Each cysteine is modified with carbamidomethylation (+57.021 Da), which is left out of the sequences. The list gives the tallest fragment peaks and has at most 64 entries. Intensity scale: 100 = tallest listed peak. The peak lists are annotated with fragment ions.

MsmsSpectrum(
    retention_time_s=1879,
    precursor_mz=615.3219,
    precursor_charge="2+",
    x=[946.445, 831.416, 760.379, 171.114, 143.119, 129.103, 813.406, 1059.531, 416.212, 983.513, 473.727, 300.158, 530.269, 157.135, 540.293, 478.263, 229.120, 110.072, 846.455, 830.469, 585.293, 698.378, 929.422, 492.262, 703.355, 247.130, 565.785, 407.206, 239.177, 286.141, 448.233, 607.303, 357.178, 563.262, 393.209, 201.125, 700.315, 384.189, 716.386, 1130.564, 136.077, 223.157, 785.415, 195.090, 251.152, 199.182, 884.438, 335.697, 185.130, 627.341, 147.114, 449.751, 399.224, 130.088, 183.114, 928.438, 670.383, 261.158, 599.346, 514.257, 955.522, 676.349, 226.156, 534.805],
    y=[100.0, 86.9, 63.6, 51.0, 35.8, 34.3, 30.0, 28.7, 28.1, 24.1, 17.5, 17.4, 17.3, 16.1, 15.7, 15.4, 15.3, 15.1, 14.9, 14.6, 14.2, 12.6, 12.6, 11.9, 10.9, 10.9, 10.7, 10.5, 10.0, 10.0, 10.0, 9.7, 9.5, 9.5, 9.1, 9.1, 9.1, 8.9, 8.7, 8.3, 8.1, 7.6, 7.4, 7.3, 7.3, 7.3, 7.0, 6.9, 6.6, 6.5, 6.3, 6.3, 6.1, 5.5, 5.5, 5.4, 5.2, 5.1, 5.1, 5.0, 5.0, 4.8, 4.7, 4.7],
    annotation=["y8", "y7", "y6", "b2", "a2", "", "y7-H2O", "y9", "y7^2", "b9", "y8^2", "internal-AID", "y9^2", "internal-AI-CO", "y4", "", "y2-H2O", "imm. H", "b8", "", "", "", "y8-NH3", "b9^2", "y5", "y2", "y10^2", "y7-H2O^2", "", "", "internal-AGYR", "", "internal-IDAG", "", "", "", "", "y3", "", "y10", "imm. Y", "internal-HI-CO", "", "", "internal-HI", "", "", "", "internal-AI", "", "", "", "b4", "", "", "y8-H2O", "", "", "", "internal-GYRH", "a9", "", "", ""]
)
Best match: VAIDAGYRHID
Estimated probability: 99%
Formula: C54H84N16O17; Monoisotopic mass: 1228.6200 Da; Explained intensity: 74%; Observed mass: 1228.629 Da

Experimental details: This one is from Homo sapiens. Dissociation method: HCD.